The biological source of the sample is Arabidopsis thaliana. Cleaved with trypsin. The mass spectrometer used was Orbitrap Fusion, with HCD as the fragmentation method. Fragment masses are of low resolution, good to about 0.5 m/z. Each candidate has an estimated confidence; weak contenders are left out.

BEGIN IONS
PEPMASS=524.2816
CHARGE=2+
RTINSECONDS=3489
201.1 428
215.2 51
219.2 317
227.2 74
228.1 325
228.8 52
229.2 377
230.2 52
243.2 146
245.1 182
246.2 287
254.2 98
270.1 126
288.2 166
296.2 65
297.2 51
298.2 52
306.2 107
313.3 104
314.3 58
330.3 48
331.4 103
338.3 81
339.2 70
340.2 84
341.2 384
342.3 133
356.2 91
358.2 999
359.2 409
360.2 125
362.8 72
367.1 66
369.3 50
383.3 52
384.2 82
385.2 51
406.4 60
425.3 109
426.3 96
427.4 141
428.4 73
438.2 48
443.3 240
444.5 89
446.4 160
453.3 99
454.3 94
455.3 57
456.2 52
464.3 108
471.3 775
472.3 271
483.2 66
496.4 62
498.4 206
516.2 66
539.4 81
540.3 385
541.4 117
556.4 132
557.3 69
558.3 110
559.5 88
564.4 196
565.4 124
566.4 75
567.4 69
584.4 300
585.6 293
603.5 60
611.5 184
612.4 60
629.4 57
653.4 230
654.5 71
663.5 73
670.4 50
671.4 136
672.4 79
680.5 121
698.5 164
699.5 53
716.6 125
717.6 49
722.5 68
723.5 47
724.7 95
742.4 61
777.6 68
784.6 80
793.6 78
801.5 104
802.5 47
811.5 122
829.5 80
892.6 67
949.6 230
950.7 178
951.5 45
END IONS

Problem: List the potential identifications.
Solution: LDELISASLS
Probability correct: 0.99

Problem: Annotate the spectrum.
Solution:
ion	m/z
b3	358.2
b4	471.3
a2	201.1
b2	229.2
y2	219.2
b5	584.4
b4 13C	472.3
a4	443.3
b6-H2O	653.4
y3-H2O	288.2
b6	671.4
a5	556.4
b8-H2O	811.5
y5	464.3
y3	306.2
y8-H2O or a8	801.5
b4-H2O	453.3
b3-H2O	340.2
b8	829.5
b6-H2O 13C	654.5
b7	742.4
a3	330.3

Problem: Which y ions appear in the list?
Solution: y2, y3 and y5.

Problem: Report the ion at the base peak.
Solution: The peak at m/z 358.2 comes from b3, that is, the first 3 residues (LDE), charge 1+.

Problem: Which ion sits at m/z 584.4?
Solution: The identity of the m/z 584.4 peak is b5: the first 5 residues (LDELI), charge 1+.